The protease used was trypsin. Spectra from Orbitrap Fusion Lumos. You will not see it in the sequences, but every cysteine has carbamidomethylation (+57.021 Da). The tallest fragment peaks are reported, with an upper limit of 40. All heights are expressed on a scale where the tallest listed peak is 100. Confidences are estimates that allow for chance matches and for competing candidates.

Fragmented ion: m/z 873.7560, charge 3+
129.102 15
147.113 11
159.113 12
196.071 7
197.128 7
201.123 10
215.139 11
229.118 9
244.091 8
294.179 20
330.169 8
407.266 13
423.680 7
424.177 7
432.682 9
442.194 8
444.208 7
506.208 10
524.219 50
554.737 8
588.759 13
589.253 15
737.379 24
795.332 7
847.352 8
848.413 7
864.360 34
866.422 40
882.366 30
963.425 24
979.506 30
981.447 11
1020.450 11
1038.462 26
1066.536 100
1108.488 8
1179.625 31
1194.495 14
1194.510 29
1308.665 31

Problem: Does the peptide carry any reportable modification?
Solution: Modifications to report: none.

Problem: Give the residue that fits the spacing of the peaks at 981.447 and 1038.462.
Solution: Between the peaks lies a gap of 57.015, matching glycine (G), for which the residue mass is 57.021.

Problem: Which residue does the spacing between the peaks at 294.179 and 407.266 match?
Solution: The observed gap, 113.087, agrees with the residue mass of leucine or isoleucine (L/I), 113.084.

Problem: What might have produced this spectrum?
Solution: {"NGNHTPSSSVGSSVEISLENSELFK": 0.99}

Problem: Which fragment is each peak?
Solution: [(1066.536, "y9"), (524.219, "b5"), (866.422, "y7"), (864.360, "b9-H2O"), (1308.665, "y11"), (1179.625, "y10"), (882.366, "b9"), (979.506, "y8"), (1194.510, "b13-H2O"), (1038.462, "b11"), (737.379, "y6"), (963.425, "b10-H2O"), (294.179, "y2"), (129.102, "y1-H2O"), (407.266, "y3"), (981.447, "b10"), (147.113, "y1"), (1020.450, "b11-H2O"), (201.123, "int IS"), (506.208, "b5-H2O"), (432.682, "b9-H2O(2+)"), (229.118, "int VE"), (244.091, "int EN"), (554.737, "b12-NH3(2+)"), (848.413, "y7-H2O"), (444.208, "int SLEN"), (795.332, "b8")]